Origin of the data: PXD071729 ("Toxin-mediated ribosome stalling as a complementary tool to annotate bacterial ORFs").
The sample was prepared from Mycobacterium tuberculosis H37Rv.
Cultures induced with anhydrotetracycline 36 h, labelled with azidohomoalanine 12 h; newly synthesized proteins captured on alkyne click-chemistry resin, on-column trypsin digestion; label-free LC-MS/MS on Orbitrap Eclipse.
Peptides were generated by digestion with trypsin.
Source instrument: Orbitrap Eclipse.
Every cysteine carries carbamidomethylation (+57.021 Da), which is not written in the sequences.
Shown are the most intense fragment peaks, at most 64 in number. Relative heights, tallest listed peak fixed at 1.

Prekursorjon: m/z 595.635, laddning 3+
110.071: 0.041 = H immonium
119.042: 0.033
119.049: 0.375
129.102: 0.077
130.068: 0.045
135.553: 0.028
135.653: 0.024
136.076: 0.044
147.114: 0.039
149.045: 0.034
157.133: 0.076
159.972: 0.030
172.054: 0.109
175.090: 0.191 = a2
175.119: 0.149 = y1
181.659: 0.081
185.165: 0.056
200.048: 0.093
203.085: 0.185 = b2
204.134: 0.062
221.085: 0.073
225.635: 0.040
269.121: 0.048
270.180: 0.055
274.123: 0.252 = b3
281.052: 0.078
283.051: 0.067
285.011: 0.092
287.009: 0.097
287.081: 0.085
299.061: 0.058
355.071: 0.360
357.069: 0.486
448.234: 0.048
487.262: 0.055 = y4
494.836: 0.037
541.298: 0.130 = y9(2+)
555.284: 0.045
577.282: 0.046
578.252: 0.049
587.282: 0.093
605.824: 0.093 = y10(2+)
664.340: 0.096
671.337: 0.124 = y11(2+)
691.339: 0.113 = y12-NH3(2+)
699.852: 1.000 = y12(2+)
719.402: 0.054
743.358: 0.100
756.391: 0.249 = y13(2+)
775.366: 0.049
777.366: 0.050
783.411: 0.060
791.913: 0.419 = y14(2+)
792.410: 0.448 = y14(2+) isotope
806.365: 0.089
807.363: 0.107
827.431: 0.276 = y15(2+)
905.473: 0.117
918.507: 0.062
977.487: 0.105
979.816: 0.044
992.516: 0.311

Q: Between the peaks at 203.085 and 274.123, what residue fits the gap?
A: The step is 71.038; alanine (A) has residue mass 71.037 and matches it.

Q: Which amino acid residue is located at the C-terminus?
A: Arginine [R].

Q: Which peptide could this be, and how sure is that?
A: MAAIGMETHLSRPTNR, secure, 99%

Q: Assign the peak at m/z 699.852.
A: The peak at m/z 699.852 comes from y12(2+), that is, the last 12 residues (GMETHLSRPTNR), charge 2+.